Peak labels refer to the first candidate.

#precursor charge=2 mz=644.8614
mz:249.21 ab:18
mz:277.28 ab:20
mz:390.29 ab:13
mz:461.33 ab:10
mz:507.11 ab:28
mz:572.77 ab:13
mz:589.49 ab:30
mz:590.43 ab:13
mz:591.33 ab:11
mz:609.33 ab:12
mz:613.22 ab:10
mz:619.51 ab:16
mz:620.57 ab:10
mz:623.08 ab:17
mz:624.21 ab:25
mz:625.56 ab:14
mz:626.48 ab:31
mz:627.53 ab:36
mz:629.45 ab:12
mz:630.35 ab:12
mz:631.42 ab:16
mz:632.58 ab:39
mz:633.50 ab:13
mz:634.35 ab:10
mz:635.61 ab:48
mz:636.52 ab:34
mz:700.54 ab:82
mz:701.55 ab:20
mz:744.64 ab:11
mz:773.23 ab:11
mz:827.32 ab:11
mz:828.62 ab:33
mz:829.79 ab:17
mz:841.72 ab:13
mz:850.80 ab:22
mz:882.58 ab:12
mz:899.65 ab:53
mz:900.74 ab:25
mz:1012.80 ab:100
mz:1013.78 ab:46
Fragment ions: 700.54 is y6; 828.62 is y7 +Q; 899.65 is y8 +A; 1012.80 is y9 +I; 507.11 is y9 2+; 277.28 is b2 +YI; 390.29 is b3 +I; 461.33 is b4 +A; 589.49 is b5 +Q; 882.58 is y8-NH3; 249.21 is a2; 635.61 is precursor-H2O 2+; 590.43 is b5 isotope; 701.55 is y6 isotope; 829.79 is y7 isotope; 900.74 is y8 isotope; 1013.78 is y9 isotope
Peptide matches:
1. YIIAQPEVLDK (prob. 0.90)
Chemical formula: C60H97N13O18
Share of listed intensity explained: 59%
Bonds covered: 4 of 10
Protein match: Strictosidine synthase conserved region domain-containing protein (SELMODRAFT_136874, D8TCK9)
Residues whose order the peaks leave open: Y1-I2, P6-K11

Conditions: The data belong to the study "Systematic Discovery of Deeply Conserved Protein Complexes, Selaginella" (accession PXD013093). Organism of origin: Selaginella moellendorffii. The sample: run type: fraction series; material: green tissue; extract: native protein extract, size exclusion chromatography; fraction: SEC fraction 05. Digest: trypsin. MS/MS acquired on Orbitrap Fusion Lumos. The fragment scans are low resolution (about ±0.5 m/z).